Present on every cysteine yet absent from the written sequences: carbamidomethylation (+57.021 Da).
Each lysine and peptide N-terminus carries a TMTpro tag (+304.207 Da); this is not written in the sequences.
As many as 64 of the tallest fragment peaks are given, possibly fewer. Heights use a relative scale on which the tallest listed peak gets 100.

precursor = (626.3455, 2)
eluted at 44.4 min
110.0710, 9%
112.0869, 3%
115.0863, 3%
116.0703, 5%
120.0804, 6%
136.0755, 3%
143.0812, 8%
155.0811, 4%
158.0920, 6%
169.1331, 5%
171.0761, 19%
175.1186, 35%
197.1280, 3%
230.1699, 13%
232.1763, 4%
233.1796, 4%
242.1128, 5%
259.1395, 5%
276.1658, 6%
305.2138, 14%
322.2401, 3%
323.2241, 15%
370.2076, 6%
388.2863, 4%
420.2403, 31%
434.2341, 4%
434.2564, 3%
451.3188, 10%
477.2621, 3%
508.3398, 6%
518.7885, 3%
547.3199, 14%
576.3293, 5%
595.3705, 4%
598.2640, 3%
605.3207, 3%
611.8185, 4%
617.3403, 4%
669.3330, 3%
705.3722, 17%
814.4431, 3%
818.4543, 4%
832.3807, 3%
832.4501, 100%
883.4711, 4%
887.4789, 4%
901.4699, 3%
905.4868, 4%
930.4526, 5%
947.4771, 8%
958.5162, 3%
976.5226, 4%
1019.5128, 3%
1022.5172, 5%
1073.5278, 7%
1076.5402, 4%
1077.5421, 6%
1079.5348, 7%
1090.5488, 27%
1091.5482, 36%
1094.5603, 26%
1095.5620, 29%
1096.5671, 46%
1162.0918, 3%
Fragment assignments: y1 +R 175.1186, y2 +T 276.1658, y4 +SA 434.2341, y5 +L 547.3199, y8 +GVE 832.4501, b1 +N(deam) 420.2403, b2 +G 477.2621, b3 +V 576.3293, b4 +E 705.3722, b5 +L 818.4543, b6 +S 905.4868, b7 +A 976.5226, y1-NH3 158.0920, y2-NH3 259.1395, y8-H2O 814.4431, b6-H2O 887.4789, b7-H2O 958.5162, prec-H2O^2 617.3403, immonium R-NH3 112.0869, tag ion 305.2138
Match: N(deam)GVELSATR (99%)
Modified residues: deamidation on N1 | Share of listed intensity explained: 42% | Protein: Neuroplastin (NPTN, Q9Y639) | Position in protein: 187-195 | Taxon: Homo sapiens | Order taken from the database: none

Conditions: The sample was prepared from Homo sapiens. enzyme=trypsin. Measured on Orbitrap Exploris 480 (HCD).